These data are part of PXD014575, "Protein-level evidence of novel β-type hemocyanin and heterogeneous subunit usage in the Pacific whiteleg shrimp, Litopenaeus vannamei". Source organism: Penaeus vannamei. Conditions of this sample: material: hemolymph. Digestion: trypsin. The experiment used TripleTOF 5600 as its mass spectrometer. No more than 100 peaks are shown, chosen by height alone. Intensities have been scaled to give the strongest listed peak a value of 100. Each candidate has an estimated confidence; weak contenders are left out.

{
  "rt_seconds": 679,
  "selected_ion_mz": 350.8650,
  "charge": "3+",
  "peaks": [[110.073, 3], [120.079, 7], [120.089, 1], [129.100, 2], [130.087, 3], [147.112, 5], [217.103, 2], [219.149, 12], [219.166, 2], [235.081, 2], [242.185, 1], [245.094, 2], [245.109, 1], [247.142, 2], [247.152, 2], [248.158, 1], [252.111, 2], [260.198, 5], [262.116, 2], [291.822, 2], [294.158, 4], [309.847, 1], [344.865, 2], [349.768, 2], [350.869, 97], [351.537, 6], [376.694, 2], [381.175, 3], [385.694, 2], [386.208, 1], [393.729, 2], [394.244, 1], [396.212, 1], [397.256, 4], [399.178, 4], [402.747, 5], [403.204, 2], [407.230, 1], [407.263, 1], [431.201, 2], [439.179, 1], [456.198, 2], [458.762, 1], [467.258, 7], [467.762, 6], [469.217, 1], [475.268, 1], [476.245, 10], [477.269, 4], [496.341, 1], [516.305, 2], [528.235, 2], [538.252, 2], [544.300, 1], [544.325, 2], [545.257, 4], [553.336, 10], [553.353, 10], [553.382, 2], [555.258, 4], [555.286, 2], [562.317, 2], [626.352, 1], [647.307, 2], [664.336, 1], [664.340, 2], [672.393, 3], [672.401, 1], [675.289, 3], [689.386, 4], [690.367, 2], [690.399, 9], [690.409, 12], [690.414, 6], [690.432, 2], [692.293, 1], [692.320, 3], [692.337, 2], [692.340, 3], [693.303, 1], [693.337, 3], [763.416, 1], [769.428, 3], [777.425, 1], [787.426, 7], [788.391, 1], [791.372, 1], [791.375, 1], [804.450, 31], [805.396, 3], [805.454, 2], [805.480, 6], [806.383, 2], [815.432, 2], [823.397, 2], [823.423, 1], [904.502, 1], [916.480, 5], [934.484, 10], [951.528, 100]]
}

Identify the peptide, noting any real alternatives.
1) VFNHGVHIK: 99%

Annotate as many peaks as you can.
951.528: y8 | 350.869: p 3+ | 804.450: y7 | 690.409: y6 | 219.149: a2 | 934.484: y8-NH3 | 553.353: y5 | 120.079: immonium F | 787.426: y7-NH3 | 260.198: y2 | 147.112: y1 | 294.158: internal HGV | 555.258: b5 | 397.256: y3 | 399.178: internal FNH | 110.073: immonium H | 130.087: y1-NH3 | 538.252: b5-NH3 | 247.142: b2 | 344.865: p-H2O 3+ | 805.454: y7 iso1 | 252.111: internal NH | 456.198: internal FNHG | 242.185: y2-H2O

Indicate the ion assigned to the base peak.
The peak at m/z 951.528 is y8: the last 8 residues (FNHGVHIK), charge 1+.